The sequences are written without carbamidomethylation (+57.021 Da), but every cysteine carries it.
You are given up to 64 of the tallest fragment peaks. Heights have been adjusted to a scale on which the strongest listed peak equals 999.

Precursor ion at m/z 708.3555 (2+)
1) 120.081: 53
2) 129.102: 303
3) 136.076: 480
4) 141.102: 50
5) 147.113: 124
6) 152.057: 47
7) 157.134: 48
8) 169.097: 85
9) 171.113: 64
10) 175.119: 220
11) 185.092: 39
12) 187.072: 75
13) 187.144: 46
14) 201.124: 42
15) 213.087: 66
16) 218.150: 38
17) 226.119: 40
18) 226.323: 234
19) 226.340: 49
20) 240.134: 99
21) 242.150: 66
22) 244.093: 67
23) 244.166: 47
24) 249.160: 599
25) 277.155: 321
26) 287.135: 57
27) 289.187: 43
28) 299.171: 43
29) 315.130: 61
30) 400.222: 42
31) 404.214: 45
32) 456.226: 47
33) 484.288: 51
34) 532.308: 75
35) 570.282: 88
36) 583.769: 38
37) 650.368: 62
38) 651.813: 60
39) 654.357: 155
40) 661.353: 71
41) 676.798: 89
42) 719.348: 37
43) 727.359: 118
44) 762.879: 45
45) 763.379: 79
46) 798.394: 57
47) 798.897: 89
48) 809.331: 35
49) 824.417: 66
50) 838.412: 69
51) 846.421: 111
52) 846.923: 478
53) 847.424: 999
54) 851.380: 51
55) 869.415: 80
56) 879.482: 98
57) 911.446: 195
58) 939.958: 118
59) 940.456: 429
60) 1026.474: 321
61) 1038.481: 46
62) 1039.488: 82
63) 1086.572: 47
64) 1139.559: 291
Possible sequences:
1) LYIDSYEKDAAK: very high, 99%
Mods: none
Theoretical neutral mass: 1414.6980 Da
Mass error: -1.1 ppm
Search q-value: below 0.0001
Source protein: Phosphoglucomutase-1 (Pgm1, P38652)
Observed mass: 1414.696 Da
Stretches of unproven order: none
Fragment ions:
ion	m/z
y1-18	129.102
Y immonium	136.076
y1	147.113
y2-17	201.124
y2	218.150
a2	249.160
b2	277.155
y3	289.187
y4	404.214
y8^2+	456.226
y5	532.308
y10^2+	570.282
y11^2+	651.813
y6	661.353
y7	824.417
y8	911.446
y9	1026.474
y10	1139.559

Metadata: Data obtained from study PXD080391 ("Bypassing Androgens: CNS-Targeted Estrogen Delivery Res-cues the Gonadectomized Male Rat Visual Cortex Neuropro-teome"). This one is from Rattus norvegicus. Conditions of this sample: strain: Brown Norway; material: visual cortex; treatment: orchiectomy. The sample was digested using trypsin. Tandem mass spectra were obtained on Orbitrap Exploris 480.